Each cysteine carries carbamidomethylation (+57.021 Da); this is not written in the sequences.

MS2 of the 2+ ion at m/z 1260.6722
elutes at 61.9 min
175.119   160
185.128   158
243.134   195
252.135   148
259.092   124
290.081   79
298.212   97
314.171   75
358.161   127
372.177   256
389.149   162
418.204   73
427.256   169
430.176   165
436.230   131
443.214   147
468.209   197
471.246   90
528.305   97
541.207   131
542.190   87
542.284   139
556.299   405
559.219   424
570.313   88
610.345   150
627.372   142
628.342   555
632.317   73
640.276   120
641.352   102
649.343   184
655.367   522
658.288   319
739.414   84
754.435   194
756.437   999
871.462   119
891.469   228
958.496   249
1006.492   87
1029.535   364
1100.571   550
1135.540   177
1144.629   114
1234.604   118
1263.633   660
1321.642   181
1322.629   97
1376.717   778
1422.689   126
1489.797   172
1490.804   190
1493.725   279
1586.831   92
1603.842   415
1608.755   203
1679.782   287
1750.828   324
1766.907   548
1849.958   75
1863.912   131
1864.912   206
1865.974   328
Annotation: {"y1": 175.12, "b2": 185.13, "int LE": 243.13, "int EE": 259.09, "b3": 298.21, "int EEV": 358.16, "int LEE": 372.18, "y3": 418.20, "b4": 427.26, "int LEEV": 471.25, "a5": 528.31, "b5": 556.30, "a6": 627.37, "y5": 628.34, "y11²⁺": 632.32, "b6": 655.37, "y6-NH3": 739.41, "b7": 754.44, "y6": 756.44, "y7": 871.46, "y8": 958.50, "y9": 1029.54, "y10": 1100.57, "b10": 1144.63, "y11": 1263.63, "y12": 1376.72, "y13": 1489.80, "y13+i": 1490.80, "y14-NH3": 1586.83, "y14": 1603.84, "y15": 1766.91, "y16": 1865.97}
Proposed sequence: ALLEEVVYNILYAASDKPLNER [almost certain, 99%]
PTMs: none
Elemental formula: C114H182N28O36
Intensity explained: 63%
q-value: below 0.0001
Precursor neutral mass: 2519.330 Da

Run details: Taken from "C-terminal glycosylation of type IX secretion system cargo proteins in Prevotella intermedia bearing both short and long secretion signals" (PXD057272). The sample is from Prevotella intermedia ATCC 25611 = DSM 20706. Sample details: strain: ATCC 25611; medium: brain-heart infusion and tryptic soy broth with hemin, vitamin K and cysteine; time: 24 h growth. The proteins were cleaved with trypsin. The data come from Orbitrap Fusion Lumos.